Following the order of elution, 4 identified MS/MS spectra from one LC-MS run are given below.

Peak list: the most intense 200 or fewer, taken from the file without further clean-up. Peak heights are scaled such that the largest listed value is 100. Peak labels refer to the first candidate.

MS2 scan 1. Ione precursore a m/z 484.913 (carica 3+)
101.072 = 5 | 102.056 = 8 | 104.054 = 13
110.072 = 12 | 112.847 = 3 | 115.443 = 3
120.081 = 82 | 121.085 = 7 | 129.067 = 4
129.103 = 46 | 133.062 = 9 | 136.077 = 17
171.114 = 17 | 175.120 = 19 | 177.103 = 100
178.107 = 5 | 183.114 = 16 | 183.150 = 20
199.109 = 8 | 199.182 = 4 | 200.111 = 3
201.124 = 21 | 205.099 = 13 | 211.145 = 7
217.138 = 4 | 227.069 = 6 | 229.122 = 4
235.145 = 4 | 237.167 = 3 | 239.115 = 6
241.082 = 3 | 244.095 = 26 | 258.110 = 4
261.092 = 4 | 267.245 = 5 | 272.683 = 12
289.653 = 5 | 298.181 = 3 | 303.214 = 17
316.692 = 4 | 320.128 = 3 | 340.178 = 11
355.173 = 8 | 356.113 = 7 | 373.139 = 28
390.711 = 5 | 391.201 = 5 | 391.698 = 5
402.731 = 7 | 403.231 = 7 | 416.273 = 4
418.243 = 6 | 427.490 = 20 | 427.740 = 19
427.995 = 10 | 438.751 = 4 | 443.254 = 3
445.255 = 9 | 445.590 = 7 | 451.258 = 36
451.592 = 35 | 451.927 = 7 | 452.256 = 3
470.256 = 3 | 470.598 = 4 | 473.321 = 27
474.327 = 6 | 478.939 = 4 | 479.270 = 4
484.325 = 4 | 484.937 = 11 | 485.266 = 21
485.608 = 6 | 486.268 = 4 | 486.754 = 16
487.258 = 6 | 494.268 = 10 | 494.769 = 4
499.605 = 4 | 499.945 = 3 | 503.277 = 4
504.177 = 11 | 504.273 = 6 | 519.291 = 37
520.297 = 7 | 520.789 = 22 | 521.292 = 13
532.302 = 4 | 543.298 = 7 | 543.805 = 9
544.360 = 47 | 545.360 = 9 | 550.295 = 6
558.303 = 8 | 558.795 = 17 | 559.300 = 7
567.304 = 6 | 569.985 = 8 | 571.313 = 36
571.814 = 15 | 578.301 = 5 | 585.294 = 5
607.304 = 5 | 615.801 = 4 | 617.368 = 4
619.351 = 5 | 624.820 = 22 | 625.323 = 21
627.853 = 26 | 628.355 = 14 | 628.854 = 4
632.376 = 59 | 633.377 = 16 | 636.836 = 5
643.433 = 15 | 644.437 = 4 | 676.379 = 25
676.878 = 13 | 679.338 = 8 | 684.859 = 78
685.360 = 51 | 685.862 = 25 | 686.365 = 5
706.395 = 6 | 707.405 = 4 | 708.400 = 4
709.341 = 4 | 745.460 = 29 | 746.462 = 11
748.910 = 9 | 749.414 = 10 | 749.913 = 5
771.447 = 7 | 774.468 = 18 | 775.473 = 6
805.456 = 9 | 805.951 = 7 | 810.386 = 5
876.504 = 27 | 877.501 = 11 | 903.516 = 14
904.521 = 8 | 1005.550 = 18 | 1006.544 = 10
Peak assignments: 177.103 -> a2, 120.081 -> immonium F, 632.376 -> y5, 129.103 -> y1-H2O, 519.291 -> y4, 745.460 -> y6, 373.139 -> internal-DQE, 876.504 -> y7, 624.820 -> y10^2, 625.323 -> y10^2 isotope, 1005.550 -> y8, 558.795 -> y9-NH3^2, 303.214 -> y2, 633.377 -> y5 isotope, 205.099 -> b2, 104.054 -> immonium M, 877.501 -> y7 isotope, 746.462 -> y6 isotope, 504.177 -> internal-DQEM, 494.268 -> y8-H2O^2, 102.056 -> immonium E, 558.303 -> y9-H2O^2, 520.297 -> y4 isotope, 121.085 -> immonium F isotope, 559.300 -> y9-NH3^2 isotope, 418.243 -> y3, 487.258 -> internal-EMIL, 567.304 -> y9^2, 178.107 -> a2 isotope, 101.072 -> immonium Q, 486.268 -> internal-LTDR, 494.769 -> y8-H2O^2 isotope, 503.277 -> y8^2, 438.751 -> y7^2, 316.692 -> y5^2, 443.254 -> internal-ILTD, 320.128 -> b3
Candidate peptides:
#1 GFDQEMILTDRK, near certain, 99%
Calculated mass: 1451.7079 Da | Taxon: Acididesulfobacillus acetoxydans | Precursor neutral mass: 1451.717 Da

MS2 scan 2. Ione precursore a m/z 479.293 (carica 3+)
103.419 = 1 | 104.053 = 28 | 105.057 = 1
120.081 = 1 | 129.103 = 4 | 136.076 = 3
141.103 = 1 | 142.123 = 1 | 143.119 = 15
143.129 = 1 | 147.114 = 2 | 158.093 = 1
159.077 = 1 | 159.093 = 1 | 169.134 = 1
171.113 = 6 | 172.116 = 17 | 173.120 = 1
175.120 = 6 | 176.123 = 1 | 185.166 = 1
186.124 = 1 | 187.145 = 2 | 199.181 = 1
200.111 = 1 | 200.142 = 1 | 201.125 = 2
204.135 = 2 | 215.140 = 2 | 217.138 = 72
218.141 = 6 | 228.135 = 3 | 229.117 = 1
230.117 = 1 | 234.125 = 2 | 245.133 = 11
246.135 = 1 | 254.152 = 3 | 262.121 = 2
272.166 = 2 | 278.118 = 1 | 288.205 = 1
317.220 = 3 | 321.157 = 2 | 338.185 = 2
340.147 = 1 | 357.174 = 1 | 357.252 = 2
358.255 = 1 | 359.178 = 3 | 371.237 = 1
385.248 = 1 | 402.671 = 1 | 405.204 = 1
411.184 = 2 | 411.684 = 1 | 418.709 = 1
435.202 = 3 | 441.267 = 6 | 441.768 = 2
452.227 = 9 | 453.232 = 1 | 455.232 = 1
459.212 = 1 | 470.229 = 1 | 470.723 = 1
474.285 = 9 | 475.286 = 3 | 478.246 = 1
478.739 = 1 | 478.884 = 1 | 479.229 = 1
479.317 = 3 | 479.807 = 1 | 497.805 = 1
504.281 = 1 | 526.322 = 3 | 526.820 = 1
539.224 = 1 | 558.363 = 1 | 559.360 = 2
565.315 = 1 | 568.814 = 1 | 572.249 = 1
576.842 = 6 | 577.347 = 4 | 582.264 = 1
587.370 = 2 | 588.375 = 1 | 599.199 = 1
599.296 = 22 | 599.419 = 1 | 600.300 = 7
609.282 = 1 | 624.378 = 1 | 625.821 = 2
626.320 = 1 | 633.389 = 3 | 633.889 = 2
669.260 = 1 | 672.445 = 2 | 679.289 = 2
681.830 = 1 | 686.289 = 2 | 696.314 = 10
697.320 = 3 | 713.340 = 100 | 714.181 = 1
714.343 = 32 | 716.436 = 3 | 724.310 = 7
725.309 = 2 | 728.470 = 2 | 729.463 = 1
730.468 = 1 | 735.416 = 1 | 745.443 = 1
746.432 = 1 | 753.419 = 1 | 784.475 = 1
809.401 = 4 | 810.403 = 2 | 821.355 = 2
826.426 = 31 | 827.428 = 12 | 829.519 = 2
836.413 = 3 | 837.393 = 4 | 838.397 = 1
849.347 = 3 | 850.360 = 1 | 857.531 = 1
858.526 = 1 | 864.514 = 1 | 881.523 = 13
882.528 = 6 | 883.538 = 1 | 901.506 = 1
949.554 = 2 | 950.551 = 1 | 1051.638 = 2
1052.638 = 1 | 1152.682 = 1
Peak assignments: 143.119 -> a2, 881.523 -> y8, 441.267 -> y8^2, 576.842 -> y11^2, 171.113 -> b2, 882.528 -> y8 isotope, 129.103 -> y1-H2O, 577.347 -> y11^2 isotope, 633.389 -> y12^2, 526.322 -> y10^2, 317.220 -> y3, 1051.638 -> y10, 357.252 -> a4, 633.889 -> y12^2 isotope, 441.768 -> y8^2 isotope, 204.135 -> y2, 147.114 -> y1, 526.820 -> y10^2 isotope, 1052.638 -> y10 isotope, 883.538 -> y8 2nd isotope, 624.378 -> y12-H2O^2, 186.124 -> y2-H2O, 1152.682 -> y11, 784.475 -> y7, 358.255 -> a4 isotope, 497.805 -> y9^2, 385.248 -> b4
Candidate peptides:
#1 AVLTGLPVRPDIGK, very likely, 90%
Calculated mass: 1434.8558 Da | Taxon: Acididesulfobacillus acetoxydans | Precursor neutral mass: 1434.857 Da
Likely interfering peptide: GQDRDNYIWIR, 3+, precursor 479.24. Ions: 175.120 -> y1, 288.205 -> y2, 474.285 -> y3, 572.249 -> b5, 587.370 -> y4, 686.289 -> b6

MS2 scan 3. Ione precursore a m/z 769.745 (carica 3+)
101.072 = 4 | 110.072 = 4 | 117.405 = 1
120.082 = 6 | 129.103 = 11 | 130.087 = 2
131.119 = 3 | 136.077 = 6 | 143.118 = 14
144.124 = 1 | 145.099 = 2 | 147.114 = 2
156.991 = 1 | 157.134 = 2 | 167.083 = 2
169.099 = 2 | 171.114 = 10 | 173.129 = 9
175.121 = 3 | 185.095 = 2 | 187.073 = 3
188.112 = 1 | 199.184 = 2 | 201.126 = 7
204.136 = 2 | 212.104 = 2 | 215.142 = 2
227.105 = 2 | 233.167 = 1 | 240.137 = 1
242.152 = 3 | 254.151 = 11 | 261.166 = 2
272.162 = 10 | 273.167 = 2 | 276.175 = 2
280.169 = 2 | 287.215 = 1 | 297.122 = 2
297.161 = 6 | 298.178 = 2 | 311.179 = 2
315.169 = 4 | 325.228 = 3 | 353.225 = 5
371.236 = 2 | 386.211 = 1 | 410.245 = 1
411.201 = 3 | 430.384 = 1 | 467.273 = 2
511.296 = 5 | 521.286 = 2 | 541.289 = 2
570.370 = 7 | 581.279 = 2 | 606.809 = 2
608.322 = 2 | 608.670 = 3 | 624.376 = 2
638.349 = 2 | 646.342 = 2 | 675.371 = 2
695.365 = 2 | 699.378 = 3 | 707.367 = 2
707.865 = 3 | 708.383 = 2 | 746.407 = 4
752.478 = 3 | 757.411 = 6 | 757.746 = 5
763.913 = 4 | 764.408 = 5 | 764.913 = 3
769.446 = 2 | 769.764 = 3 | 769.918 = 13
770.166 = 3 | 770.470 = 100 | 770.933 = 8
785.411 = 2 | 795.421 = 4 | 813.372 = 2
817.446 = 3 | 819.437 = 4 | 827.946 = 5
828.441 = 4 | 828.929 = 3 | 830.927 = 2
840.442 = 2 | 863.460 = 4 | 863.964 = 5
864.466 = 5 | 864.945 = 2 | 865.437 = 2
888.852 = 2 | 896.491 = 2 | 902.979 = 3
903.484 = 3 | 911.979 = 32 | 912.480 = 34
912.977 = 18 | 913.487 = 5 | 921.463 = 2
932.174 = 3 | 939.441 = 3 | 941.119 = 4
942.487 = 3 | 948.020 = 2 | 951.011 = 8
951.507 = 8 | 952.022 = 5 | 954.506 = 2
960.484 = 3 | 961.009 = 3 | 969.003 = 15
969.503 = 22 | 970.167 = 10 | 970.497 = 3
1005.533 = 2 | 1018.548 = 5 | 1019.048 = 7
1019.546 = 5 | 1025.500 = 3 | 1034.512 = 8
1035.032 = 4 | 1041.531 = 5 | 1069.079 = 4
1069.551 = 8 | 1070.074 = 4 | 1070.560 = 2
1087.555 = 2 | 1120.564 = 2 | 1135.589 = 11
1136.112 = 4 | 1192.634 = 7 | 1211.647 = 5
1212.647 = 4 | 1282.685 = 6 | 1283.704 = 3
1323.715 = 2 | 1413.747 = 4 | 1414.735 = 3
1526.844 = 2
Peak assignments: 912.480 -> y17^2 isotope, 911.979 -> y17^2, 969.503 -> y18^2 isotope, 912.977 -> y17^2 2nd isotope, 969.003 -> y18^2, 143.118 -> a2, 1135.589 -> b12-H2O, 129.103 -> y1-H2O, 254.151 -> b3-H2O, 171.114 -> b2, 272.162 -> b3, 1019.048 -> y19^2 isotope, 1282.685 -> y12, 297.161 -> internal-PAQ, 353.225 -> b4-H2O, 1211.647 -> y11, 863.964 -> y16^2 isotope, 764.408 -> b8-NH3, 864.466 -> y16^2 2nd isotope, 1018.548 -> y19^2, 1041.531 -> y9, 827.946 -> y15^2, 1019.546 -> y19^2 2nd isotope, 1212.647 -> y11 isotope, 110.072 -> immonium H, 763.913 -> y14^2, 819.437 -> y15-NH3^2, 828.441 -> y15^2 isotope, 1413.747 -> y13, 1069.079 -> y20^2, 863.460 -> y16^2, 315.169 -> y3-H2O, 101.072 -> immonium Q, 746.407 -> y6, 707.865 -> y13^2 isotope, 903.484 -> y17-NH3^2, 242.152 -> internal-AGI, 960.484 -> y18-NH3^2, 902.979 -> y17-H2O^2, 817.446 -> y7, 707.367 -> y13^2, 954.506 -> y8, 675.371 -> y5, 273.167 -> b3 isotope, 371.236 -> b4, 204.136 -> y2, 467.273 -> b5-H2O, 130.087 -> y1-NH3, 541.289 -> internal-PAQLM, 147.114 -> y1, 311.179 -> internal-VNP, 410.245 -> internal-PAQL, 144.124 -> a2 isotope
Candidate peptides:
#1 GITVNPAQLMAGISHAAWREGK, near certain, 99%
Calculated mass: 2306.1954 Da | Taxon: Acididesulfobacillus acetoxydans | Precursor neutral mass: 2306.213 Da

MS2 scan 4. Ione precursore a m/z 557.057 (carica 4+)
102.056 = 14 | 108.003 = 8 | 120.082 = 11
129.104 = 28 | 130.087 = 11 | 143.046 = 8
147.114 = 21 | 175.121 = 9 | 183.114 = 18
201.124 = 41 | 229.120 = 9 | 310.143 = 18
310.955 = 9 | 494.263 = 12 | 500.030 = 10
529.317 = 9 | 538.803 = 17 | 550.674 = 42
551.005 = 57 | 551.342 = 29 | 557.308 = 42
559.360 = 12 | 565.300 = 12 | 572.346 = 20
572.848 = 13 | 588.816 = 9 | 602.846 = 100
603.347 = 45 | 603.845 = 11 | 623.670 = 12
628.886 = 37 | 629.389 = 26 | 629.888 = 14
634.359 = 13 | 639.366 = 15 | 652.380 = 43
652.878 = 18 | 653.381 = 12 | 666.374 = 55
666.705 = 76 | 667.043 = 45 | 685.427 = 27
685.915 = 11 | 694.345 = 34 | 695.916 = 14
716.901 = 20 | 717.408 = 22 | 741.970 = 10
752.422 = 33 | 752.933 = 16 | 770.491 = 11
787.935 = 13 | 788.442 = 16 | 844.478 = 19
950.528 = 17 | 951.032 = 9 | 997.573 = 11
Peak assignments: 602.846 -> y10^2, 666.705 -> y18^3 isotope, 666.374 -> y18^3, 603.347 -> y10^2 isotope, 667.043 -> y18^3 2nd isotope, 652.380 -> y11^2, 201.124 -> a2, 752.422 -> y13^2, 129.104 -> y1-H2O, 717.408 -> y12^2 isotope, 147.114 -> y1, 716.901 -> y12^2, 844.478 -> y15^2, 652.878 -> y11^2 isotope, 310.143 -> internal-PPD, 950.528 -> y17^2, 788.442 -> y14^2 isotope, 102.056 -> a1, 787.935 -> y14^2, 494.263 -> internal-PPDIA, 565.300 -> internal-PPDIAA, 653.381 -> y11^2 2nd isotope, 603.845 -> y10^2 2nd isotope, 120.082 -> immonium F, 130.087 -> y1-NH3, 500.030 -> y18^4, 951.032 -> y17^2 isotope, 229.120 -> b2
Candidate peptides:
#1 EVPPDIAAEVGAVREFLREK, very likely, 90%
Calculated mass: 2224.1852 Da | Taxon: Acididesulfobacillus acetoxydans | Precursor neutral mass: 2224.199 Da

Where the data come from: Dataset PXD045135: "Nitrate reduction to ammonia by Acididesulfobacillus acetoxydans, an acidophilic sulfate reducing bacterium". The sample was taken from Acididesulfobacillus acetoxydans. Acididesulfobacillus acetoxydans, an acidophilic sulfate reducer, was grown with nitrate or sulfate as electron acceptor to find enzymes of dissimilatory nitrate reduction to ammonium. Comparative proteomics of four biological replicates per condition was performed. Sample details: strain: DSM 29876; material: cells; medium: anoxic basal medium with glycerol and yeast extract; time: mid-exponential phase; treatment: nitrate as electron acceptor (20 mM nitrate). The sample was digested using trypsin. The fragmentation method was HCD, and the measurements were made on Orbitrap Exploris 480.